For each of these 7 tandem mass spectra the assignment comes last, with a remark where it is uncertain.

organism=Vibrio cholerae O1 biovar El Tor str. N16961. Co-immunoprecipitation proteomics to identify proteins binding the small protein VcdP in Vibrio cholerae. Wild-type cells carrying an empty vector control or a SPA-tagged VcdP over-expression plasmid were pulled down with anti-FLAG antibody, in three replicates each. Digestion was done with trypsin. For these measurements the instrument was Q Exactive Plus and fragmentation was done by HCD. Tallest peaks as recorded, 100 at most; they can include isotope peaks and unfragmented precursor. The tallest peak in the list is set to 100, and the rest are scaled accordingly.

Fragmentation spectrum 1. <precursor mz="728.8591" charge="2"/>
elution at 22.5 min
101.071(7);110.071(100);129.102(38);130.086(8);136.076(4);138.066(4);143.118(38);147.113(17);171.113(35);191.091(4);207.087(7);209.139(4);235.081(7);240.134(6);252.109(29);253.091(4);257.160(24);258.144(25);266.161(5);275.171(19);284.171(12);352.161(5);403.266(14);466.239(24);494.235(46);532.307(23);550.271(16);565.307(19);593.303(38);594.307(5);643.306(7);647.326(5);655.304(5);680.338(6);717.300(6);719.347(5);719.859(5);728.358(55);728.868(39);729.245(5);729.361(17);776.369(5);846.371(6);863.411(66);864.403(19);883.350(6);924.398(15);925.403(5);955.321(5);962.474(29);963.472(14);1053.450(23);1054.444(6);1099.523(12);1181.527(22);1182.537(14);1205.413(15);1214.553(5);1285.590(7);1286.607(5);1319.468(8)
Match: AVADHVSEDEKQK isolated at M+1
ID confidence: high
Mods: none
Theoretical neutral mass: 1454.7001 Da
Annotation:
ion	m/z
y1	147.113
y2	275.171
y3	403.266
y4	532.307
y5	647.326
y6	776.369
y7	863.411
y8	962.474
y9	1099.523
y9^2+	550.271
y10	1214.553
y11	1285.590
y11^2+	643.306
b2	171.113
b5	494.235
b6	593.303
b7	680.338
b9	924.398
b10	1053.450
b11	1181.527
b12^2+	655.304
y1-18	129.102
y1-17	130.086
y2-18	257.160
y2-17	258.144
y7-17	846.371
a2	143.118
a5	466.239
a6	565.307
prec-18^2+	719.347
prec^2+	728.358
int DH	253.091
int DHV	352.161
imm Q	101.071
imm H	110.071
b6 isotope	594.307
b9 isotope	925.403
y8 isotope	963.472
b11 isotope	1182.537

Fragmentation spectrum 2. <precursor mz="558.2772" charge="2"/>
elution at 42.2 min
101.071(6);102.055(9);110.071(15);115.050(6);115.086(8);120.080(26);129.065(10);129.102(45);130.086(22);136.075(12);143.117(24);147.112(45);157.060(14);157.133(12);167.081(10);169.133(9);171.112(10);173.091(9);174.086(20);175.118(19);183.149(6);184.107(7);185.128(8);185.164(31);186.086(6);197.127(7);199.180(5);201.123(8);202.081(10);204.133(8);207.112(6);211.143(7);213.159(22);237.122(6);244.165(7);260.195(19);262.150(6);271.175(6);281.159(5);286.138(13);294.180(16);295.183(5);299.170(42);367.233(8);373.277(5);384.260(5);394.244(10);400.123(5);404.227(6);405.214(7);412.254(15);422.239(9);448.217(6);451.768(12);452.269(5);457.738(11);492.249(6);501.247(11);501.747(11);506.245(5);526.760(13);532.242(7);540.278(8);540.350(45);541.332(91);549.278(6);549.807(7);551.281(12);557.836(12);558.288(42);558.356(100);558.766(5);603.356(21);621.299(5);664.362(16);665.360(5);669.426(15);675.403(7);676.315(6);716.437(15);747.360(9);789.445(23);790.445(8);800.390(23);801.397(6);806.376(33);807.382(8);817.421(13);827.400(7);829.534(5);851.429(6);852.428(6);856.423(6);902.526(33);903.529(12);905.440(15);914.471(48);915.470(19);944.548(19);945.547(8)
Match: NSPH[Oxidation]LEQFK
ID confidence: medium
Annotation:
ion	m/z
y1	147.112
y2	294.180
y3	422.239
y4	551.281
y5	664.362
y6	817.421
y7	914.471
y7^2+	457.738
y8^2+	501.247
b2	202.081
y1-18	129.102
y1-17	130.086
y3-18	404.227
y3-17	405.214
y6-17	800.390
y8-18^2+	492.249
a2	174.086
int PH[Oxidation]LEQ	621.299
imm Q	101.071
imm E	102.055
imm H	110.071
imm F	120.080
y2 isotope	295.183
y8^2+ isotope	501.747
y5 isotope	665.360
y6-17 isotope	801.397
y7 isotope	915.470

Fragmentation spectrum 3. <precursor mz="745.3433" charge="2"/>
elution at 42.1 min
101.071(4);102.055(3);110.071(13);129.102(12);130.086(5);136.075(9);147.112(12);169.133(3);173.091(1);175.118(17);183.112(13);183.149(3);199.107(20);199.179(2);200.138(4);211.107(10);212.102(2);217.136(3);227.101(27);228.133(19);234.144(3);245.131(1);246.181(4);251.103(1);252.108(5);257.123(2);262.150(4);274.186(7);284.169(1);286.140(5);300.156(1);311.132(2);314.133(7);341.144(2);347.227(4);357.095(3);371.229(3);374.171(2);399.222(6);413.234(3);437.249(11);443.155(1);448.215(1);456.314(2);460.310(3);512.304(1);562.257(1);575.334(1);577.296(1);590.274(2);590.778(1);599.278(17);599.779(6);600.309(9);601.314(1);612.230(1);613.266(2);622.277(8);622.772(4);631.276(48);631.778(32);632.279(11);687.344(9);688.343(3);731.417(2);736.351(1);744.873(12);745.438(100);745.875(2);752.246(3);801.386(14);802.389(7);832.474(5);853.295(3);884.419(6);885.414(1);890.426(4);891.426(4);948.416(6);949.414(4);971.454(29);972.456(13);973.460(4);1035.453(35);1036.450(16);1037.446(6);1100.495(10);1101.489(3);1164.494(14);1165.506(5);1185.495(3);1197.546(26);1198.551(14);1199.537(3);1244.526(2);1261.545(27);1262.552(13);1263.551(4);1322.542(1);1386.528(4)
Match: LNPESM[Oxidation]NSYYVR isolated at M+1
ID confidence: high
Mods: oxidation on M6
Theoretical neutral mass: 1487.6715 Da
Annotation:
ion	m/z
y1	175.118
y2	274.186
y3	437.249
y4	600.309
y5	687.344
y6	801.386
y7	948.416
y8	1035.453
y9	1164.494
y10	1261.545
y10^2+	631.276
b2	228.133
y7-64	884.419
y8-64	971.454
y9-64	1100.495
y10-64	1197.546
y10-17	1244.526
y10-64^2+	599.278
y10-18^2+	622.277
b2-17	211.107
a2	200.138
int PE-28	199.107
int NP	212.102
int PE	227.101
int SY	251.103
int PES	314.133
int NPE	341.144
imm E	102.055
imm Y	136.075
y10-64^2+ isotope	599.779
y4 isotope	601.314
y10^2+ isotope	631.778
y10^2+ 2nd isotope	632.279
y5 isotope	688.343
y6 isotope	802.389
y7 isotope	949.414
y8-64 isotope	972.456
y8-64 2nd isotope	973.460
y8 isotope	1036.450
y8 2nd isotope	1037.446
y9-64 isotope	1101.489
y9 isotope	1165.506
y10-64 isotope	1198.551
y10 isotope	1262.552
y10 2nd isotope	1263.551

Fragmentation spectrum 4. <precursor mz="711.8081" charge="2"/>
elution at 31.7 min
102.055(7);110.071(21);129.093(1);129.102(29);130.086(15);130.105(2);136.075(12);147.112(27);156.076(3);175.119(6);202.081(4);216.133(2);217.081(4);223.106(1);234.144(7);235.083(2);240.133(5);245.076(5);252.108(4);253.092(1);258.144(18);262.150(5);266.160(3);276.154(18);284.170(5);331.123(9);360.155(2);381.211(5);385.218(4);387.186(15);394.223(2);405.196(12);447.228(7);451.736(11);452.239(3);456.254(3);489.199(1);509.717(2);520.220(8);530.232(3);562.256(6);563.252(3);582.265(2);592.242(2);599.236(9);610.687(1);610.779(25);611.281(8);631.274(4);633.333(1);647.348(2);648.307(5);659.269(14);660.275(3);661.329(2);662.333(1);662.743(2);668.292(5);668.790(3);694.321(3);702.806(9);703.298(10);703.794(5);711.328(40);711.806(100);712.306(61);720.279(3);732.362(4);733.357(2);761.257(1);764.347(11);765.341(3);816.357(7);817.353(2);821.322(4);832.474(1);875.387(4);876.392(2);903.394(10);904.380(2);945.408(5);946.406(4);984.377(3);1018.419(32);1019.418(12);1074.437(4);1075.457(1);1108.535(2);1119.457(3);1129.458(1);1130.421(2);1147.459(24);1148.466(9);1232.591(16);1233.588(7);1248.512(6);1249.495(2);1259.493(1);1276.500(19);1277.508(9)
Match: SN[Deamidated]GNREPFDEEK
ID confidence: high
Mods: deamidation on N2
Theoretical neutral mass: 1421.6059 Da
Annotation:
ion	m/z
y1	147.112
y2	276.154
y3	405.196
y4	520.220
y6	764.347
y9^2+	582.265
y10^2+	610.779
y11^2+	668.292
b5	530.232
b6	659.269
b8	903.394
b9	1018.419
b9^2+	509.717
b10	1147.459
b11	1276.500
y1-18	129.102
y1-17	130.086
y2-18	258.144
y3-18	387.186
y7-18	875.387
b10-18	1129.458
b10-17	1130.421
b11-17	1259.493
a6	631.274
a11	1248.512
prec-18^2+	702.806
prec-17^2+	703.298
prec^2+	711.806
int DE-28	217.081
int DE	245.076
int PFD	360.155
int EPFD	489.199
imm E	102.055
y1-18 isotope	130.105
y10^2+ isotope	611.281
b6 isotope	660.275
y11^2+ isotope	668.790
prec-17^2+ isotope	703.794
prec^2+ isotope	712.306
y7-18 isotope	876.392
b9 isotope	1019.418
b10 isotope	1148.466
b11 isotope	1277.508

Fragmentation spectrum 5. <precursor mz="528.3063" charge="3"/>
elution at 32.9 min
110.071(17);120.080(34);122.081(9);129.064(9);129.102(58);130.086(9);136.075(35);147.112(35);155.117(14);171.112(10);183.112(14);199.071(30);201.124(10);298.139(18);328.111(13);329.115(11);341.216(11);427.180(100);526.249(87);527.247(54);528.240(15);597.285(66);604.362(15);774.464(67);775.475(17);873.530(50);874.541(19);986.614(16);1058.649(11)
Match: [Delta:H(2)C(2)]-VGDEVAIVGIKETVK
ID confidence: fairly high
Mods: an acetaldehyde adduct on the N-terminus
Theoretical neutral mass: 1581.8978 Da
Annotation:
ion	m/z
y1	147.112
y5	604.362
y7	774.464
y8	873.530
y9	986.614
b2	183.112
b3	298.139
b4	427.180
b5	526.249
b6	597.285
y1-18	129.102
y1-17	130.086
a2	155.117
int VA	171.112
int TV	201.124
int AIVG	341.216
y8 isotope	874.541

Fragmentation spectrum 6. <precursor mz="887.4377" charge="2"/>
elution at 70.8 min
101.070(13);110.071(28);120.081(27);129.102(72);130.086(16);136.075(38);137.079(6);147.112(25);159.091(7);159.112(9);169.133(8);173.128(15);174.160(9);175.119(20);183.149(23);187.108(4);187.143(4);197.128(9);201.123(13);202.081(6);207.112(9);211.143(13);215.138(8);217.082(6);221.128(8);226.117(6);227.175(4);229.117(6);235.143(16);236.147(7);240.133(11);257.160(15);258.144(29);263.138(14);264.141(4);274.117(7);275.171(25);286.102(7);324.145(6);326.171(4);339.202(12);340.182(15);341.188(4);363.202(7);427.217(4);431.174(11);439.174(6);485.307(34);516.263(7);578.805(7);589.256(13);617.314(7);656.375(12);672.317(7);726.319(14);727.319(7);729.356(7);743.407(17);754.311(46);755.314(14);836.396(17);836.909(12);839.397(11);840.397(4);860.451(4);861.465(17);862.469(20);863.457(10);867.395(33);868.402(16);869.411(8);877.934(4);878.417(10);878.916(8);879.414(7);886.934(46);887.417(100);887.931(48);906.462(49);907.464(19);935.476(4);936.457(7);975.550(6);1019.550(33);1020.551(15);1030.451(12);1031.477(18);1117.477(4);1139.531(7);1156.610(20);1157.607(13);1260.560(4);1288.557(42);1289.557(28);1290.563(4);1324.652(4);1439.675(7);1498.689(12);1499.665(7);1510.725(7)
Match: SLDDWHIYSGNPIQK isolated at M+1
ID confidence: high
Mods: none
Theoretical neutral mass: 1771.8529 Da
Annotation:
ion	m/z
y1	147.112
y2	275.171
y4	485.307
y6	656.375
y7	743.407
y8	906.462
y9	1019.550
y10	1156.610
y10^2+	578.805
y12^2+	729.356
b2	201.123
b4	431.174
b6	754.311
b7	867.395
b8	1030.451
b9	1117.477
b11	1288.557
b13	1498.689
y1-18	129.102
y1-17	130.086
y2-18	257.160
y2-17	258.144
y7-18^2+	363.202
y11-18	1324.652
a2	173.128
a6	726.319
a7	839.397
a11	1260.560
prec-18^2+	877.934
prec-17^2+	878.417
prec^2+	886.934
int PI-28	183.149
int PI	211.143
int LD	229.117
int WH	324.145
int PIQ	339.202
imm Q	101.070
imm H	110.071
imm Y	136.075
imm W	159.091
imm Y isotope	137.079
a6 isotope	727.319
b6 isotope	755.314
a7 isotope	840.397
b7 isotope	868.402
b7 2nd isotope	869.411
prec-17^2+ isotope	878.916
prec-17^2+ 2nd isotope	879.414
y8 isotope	907.464
y9 isotope	1020.551
y10 isotope	1157.607
b11 isotope	1289.557
b11 2nd isotope	1290.563

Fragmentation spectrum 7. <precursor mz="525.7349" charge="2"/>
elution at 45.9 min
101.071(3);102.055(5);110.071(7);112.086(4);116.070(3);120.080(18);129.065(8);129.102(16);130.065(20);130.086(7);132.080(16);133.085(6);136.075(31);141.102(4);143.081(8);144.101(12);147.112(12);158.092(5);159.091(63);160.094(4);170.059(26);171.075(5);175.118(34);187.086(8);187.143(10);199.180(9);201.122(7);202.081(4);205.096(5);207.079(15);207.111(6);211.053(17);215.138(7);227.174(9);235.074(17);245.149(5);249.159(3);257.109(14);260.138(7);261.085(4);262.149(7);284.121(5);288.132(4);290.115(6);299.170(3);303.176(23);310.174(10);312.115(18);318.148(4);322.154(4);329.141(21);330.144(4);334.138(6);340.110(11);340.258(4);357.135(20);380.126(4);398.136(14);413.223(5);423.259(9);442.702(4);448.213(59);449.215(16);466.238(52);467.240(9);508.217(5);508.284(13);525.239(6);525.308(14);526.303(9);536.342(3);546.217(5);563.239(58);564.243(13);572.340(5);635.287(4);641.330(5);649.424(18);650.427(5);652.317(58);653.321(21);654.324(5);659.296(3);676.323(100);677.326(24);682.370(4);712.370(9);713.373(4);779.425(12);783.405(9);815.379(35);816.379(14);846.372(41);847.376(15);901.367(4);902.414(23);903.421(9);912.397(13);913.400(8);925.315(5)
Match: M[Oxidation]SYWYGAR isolated at M+1
ID confidence: fairly high
Mods: oxidation on M1
Theoretical neutral mass: 1048.4437 Da
Annotation:
ion	m/z
y1	175.118
y3	303.176
y4	466.238
y5	652.317
y6	815.379
y7	902.414
b2	235.074
b3	398.136
y1-17	158.092
y5-17	635.287
y5-17^2+	318.148
y7-18^2+	442.702
b2-64	171.075
b3-64	334.138
b3-18	380.126
a2	207.079
imm R-17	112.086
imm Y	136.075
imm W	159.091
imm W isotope	160.094
y4 isotope	467.240
y5 isotope	653.321
y5 2nd isotope	654.324
y6 isotope	816.379
y7 isotope	903.421